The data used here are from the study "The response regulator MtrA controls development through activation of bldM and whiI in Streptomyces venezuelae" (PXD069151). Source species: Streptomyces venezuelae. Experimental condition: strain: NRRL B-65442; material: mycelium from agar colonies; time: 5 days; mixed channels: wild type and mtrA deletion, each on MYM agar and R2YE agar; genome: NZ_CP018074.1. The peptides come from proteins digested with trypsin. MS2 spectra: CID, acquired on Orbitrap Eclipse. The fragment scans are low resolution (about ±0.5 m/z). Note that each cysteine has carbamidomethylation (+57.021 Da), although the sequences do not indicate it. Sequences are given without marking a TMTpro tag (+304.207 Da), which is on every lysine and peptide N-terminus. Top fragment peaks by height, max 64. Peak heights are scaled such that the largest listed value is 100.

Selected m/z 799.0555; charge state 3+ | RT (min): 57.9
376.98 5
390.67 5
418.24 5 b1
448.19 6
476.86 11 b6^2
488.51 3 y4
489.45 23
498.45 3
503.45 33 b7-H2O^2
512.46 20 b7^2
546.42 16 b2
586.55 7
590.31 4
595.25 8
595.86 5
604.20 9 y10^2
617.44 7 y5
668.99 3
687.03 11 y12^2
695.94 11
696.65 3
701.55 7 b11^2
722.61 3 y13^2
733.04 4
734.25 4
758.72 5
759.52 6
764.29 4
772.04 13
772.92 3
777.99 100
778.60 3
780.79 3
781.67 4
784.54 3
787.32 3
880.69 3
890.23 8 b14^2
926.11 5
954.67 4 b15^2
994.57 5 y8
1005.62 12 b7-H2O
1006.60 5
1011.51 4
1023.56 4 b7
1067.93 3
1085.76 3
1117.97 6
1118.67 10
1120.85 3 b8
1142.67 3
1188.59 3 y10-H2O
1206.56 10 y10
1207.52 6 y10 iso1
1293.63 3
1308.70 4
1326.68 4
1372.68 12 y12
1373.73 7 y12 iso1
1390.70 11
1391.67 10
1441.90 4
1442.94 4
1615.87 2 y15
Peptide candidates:
1. LQPHDGAPS[Dehydrated]PDDM[Oxidation]DELLSR [0.45]
2. LQPHDGAPSPD[Dehydrated]DM[Oxidation]DELLSR [0.25]
3. LQPHD[Dehydrated]GAPSPDDM[Oxidation]DELLSR [0.10]
4. none of these [0.20]
The doubt is over which residue is modified.
Neutral mass: 2394.145 Da